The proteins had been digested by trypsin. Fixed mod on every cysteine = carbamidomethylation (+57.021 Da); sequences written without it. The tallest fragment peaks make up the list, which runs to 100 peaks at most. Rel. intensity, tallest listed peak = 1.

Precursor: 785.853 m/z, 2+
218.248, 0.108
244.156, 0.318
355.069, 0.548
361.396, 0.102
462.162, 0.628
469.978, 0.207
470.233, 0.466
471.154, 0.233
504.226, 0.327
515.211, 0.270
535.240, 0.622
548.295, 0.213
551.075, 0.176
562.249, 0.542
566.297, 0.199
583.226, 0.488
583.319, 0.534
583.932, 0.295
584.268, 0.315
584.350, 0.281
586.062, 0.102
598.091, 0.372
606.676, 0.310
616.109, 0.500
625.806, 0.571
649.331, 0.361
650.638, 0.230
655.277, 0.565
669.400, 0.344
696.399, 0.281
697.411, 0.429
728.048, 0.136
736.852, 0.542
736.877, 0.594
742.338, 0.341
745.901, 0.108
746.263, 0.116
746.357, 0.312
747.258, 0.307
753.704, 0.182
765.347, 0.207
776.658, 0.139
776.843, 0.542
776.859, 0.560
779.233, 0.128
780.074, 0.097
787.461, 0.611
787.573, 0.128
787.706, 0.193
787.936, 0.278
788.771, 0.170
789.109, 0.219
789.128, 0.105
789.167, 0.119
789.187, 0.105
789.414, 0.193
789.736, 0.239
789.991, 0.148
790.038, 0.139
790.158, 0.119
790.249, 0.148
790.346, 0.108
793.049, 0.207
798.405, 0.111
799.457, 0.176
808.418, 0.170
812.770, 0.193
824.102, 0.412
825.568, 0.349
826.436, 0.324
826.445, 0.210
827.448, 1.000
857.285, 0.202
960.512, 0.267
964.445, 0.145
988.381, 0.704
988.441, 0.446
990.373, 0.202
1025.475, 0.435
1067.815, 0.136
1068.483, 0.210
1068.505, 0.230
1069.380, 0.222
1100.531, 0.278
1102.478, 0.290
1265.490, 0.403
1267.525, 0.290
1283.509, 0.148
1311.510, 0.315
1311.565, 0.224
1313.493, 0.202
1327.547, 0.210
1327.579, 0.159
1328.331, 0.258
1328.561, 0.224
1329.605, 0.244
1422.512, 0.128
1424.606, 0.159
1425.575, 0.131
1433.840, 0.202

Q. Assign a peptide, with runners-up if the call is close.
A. SRPELLEY[Phospho]Y[Phospho]IK, confident

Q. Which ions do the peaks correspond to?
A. 470.233 b4, 566.297 b5-17, 583.319 b5, 655.277 y9-18^2, 696.399 b6, 736.852 prec-98^2, 742.338 y10^2, 746.263 y4, 776.843 prec-18^2, 808.418 b7-17, 857.285 y5-18, 988.381 y6, 1068.483 b8, 1283.509 a9, 1311.510 b9, 1327.547 y9, 1328.561 y9 13C, 1424.606 b10

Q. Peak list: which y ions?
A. y4, y6, y9 and y10.